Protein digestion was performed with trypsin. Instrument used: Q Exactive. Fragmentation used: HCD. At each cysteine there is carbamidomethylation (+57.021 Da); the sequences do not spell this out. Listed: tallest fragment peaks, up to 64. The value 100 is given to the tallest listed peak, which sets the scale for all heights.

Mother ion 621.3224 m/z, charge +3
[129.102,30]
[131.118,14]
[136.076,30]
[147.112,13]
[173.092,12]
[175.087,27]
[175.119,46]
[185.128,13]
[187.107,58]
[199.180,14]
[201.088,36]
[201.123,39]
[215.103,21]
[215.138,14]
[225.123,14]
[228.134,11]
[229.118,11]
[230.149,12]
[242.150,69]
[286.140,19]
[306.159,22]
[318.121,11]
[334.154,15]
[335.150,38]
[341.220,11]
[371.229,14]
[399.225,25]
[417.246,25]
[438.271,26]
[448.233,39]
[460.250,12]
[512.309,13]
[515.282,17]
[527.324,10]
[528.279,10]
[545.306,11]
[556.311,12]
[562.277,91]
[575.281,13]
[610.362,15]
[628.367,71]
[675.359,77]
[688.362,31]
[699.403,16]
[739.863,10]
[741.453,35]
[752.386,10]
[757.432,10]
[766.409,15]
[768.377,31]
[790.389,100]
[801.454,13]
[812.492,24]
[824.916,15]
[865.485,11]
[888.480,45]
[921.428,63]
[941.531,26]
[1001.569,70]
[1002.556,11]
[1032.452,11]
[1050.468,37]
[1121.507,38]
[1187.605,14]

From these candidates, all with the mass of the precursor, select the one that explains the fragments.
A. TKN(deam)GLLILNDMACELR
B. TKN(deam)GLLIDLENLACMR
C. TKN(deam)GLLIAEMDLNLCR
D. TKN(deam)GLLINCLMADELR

TKN(deam)GLLIAEMDLNLCR, choice C. Matched fragment ions of the b and y series: 9 for A, 9 for B, 18 for C and 9 for D.

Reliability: high, 95%
Interpreted peaks: 790.389 -> y6, 562.277 -> y4, 675.359 -> y5, 628.367 -> b6, 921.428 -> y7, 175.119 -> y1, 448.233 -> y3, 201.123 -> int. DL-CO, 335.150 -> y2, 1121.507 -> y9, 1050.468 -> y8, 201.088 -> int. AE, 741.453 -> b7, 941.531 -> b9, 399.225 -> int. N(deam)GLL, 812.492 -> b8, 286.140 -> int. N(deam)GL, 515.282 -> b5, 610.362 -> b6-H2O, 371.229 -> b7++, 1187.605 -> b11, 185.128 -> int. IA, 173.092 -> b3++, 230.149 -> b2, 1032.452 -> y8-H2O, 229.118 -> int. DL, 318.121 -> y2-NH3, 228.134 -> int. LN, 341.220 -> int. LNL, 528.279 -> b10-NH3++